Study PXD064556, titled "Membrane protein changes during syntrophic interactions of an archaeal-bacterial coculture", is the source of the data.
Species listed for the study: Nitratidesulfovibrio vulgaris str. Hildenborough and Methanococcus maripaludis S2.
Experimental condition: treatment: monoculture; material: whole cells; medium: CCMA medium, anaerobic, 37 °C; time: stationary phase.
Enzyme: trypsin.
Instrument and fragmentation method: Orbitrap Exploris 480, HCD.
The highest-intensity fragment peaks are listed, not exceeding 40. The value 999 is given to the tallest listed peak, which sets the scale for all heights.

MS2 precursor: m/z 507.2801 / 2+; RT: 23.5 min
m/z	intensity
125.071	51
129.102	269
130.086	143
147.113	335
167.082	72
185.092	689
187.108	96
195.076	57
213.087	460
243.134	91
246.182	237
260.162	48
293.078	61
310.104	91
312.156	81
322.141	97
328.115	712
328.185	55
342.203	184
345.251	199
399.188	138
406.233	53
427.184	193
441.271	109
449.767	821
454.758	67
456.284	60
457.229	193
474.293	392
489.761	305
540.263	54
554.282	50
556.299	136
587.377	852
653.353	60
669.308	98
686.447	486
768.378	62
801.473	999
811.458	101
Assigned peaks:
* 147.113 = y1
* 246.182 = y2
* 345.251 = y3
* 474.293 = y4
* 587.377 = y5
* 686.447 = y6
* 801.473 = y7
* 449.767 = y8^2
* 213.087 = b2
* 328.115 = b3
* 427.184 = b4
* 540.263 = b5
* 669.308 = b6
* 768.378 = b7
* 129.102 = y1-18
* 130.086 = y1-17
* 456.284 = y4-18
* 195.076 = b2-18
* 310.104 = b3-18
* 185.092 = a2
* 399.188 = a4
* 243.134 = int IE
* 312.156 = int PDV
* 328.185 = int DVI
* 342.203 = int VIE
* 441.271 = int VIEV
* 457.229 = int DVIE
* 554.282 = int PDVIE
* 653.353 = int PDVIEV
Hits: {"DPDVIEVVK": "confident, 99%"}
Mods: none | Elemental formula: C45H76N10O16 | Precursor mass error: +1.5 ppm | Share of listed intensity explained: 88% | Cleavages seen: 8 of 8 | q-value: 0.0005 | From protein: Methyl-coenzyme M reductase subunit gamma (mcrG, Q6LWZ6) | Residues: 231-239